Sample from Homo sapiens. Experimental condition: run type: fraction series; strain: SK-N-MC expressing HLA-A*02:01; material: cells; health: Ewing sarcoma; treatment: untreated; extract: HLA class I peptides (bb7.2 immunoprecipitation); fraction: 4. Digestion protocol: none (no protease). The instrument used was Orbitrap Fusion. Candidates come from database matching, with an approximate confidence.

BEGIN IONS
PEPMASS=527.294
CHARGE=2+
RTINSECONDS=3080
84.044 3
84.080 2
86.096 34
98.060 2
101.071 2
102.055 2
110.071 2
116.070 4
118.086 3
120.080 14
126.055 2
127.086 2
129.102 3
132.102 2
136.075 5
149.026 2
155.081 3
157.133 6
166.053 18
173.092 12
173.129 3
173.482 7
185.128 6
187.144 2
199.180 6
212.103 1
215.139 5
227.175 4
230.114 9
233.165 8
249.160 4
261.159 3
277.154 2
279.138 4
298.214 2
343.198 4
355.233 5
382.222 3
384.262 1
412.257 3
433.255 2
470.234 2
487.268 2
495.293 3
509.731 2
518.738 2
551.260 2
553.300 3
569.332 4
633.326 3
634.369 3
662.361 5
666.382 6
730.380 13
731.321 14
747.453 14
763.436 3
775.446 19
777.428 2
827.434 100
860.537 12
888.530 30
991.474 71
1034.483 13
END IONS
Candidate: YIRAGTLIM[Oxidation] (0.98)
Mods: oxidation on M9 | Chemical formula: C47H80N12O13S | Calculated mass: 1052.5689 Da | Bond coverage: 5 of 8 | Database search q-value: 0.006 | Protein match: Ceramide synthase 2 (CERS2, Q96G23) | Residues: 228-236 | Organism: Homo sapiens | Order not fixed by the main ion series: Y1-I2, A4-T6
Annotated peaks: 86.096 (immonium L/I), 888.530 (b8+), 775.446 (b7+), 166.053 (y1+), 747.453 (a7+), 860.537 (a8+), 230.114 (int. AGT), 662.361 (b6+), 136.075 (immonium Y), 215.139 (y2-CH4SO+), 343.198 (int. AGTL), 279.138 (y2+), 249.160 (a2+), 634.369 (a6+), 495.293 (precursor-CH4SO++), 777.428 (y7+), 433.255 (b3+), 102.055 (y1-CH4SO+), 277.154 (b2+), 487.268 (b4-NH3+), 212.103 (int. AGT-H2O)